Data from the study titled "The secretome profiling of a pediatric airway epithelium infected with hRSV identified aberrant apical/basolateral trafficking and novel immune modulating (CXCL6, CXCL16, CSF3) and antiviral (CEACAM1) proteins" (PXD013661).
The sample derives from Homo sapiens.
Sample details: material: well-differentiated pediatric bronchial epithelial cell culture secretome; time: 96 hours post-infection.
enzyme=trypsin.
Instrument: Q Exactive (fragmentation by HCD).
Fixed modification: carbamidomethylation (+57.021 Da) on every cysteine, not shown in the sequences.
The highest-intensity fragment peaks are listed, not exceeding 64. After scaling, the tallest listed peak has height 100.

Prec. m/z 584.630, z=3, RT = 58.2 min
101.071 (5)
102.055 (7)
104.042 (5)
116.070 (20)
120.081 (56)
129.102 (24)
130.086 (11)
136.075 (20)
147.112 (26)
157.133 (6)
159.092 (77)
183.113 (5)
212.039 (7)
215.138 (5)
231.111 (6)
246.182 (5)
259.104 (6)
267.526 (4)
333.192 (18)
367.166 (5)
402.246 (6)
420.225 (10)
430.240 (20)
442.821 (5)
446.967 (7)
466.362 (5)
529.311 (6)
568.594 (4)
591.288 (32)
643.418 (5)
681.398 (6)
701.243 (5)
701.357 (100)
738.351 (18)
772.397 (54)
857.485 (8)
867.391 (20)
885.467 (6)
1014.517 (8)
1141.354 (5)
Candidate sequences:
1) SRSVVGDALEFGNSWK, probability 99%
Formula: C77H118N22O25
Calculated mass: 1750.8638 Da
Backbone bonds with an ion: 10 of 15
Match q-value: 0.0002
Protein match: Mucin-5B (MUC5B, Q9HC84)
Residues: 1041-1056
Measured neutral mass: 1750.868 Da
Residues the ladder does not order: S1-V4, G6-D7, G12-N13
Explained peaks:
102.055	imm(E)
120.081	imm(F)
129.102	y1-H2O
130.086	y1-NH3
147.112	y1
159.092	imm(W)
259.104	internal GNS
333.192	y2
402.246	a4
420.225	y3
430.240	b4
529.311	b5
591.288	y5
701.357	b7
738.351	y6
772.397	b8
857.485	a9
867.391	y7
885.467	b9
1014.517	b10